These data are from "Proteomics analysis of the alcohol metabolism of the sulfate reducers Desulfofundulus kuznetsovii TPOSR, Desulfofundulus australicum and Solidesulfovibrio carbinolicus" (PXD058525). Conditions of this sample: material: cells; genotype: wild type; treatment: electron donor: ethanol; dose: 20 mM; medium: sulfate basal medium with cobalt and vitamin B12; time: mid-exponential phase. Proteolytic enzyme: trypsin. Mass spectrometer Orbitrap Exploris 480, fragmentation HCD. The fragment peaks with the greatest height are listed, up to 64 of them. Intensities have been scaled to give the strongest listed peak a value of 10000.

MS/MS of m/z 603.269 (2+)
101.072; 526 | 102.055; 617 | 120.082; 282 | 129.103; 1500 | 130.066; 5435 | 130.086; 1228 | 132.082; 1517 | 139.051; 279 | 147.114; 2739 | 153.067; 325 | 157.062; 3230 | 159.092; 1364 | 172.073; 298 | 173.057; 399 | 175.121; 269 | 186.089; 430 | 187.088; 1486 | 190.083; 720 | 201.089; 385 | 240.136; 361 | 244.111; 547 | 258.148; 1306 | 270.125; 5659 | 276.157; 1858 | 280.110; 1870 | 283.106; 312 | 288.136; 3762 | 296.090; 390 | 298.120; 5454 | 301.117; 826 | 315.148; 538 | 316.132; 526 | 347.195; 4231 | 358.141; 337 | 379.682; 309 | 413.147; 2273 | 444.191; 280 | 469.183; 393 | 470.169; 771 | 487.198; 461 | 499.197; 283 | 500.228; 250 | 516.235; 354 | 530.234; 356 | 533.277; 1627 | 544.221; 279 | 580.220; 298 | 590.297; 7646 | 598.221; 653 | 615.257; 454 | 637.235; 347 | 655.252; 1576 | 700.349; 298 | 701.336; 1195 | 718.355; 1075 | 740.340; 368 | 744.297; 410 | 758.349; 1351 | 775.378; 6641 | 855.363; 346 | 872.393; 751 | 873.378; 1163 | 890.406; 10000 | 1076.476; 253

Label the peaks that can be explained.
immonium Q	101.072
a1+	102.055
y1-H2O+	129.103
y1-NH3+	130.086
y1+	147.114
immonium W	159.092
internal-DG	173.057
internal-GQ	186.089
internal-AE	201.089
internal-GW	244.111
y2-H2O+	258.148
y2+	276.157
a2+	288.136
b2-H2O+	298.120
internal-DGQ	301.117
internal-GWA	315.148
b2+	316.132
y3+	347.195
internal-DGQG	358.141
y7-NH3++	379.682
b3-H2O+	413.147
internal-GWAE	444.191
b4-H2O+	470.169
internal-WDGQ	487.198
y9-NH3++	530.234
y4+	533.277
y5+	590.297
b6-H2O+	655.252
y6-H2O+	700.349
y6-NH3+	701.336
y6+	718.355
y7-NH3+	758.349
y7+	775.378
y8-H2O+	872.393
y8-NH3+	873.378
y8+	890.406

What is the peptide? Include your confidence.
EWDGQGWAEK - 99%

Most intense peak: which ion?
You are looking at y8+ at m/z 890.406, which corresponds to the last 8 residues (DGQGWAEK), charge 1+.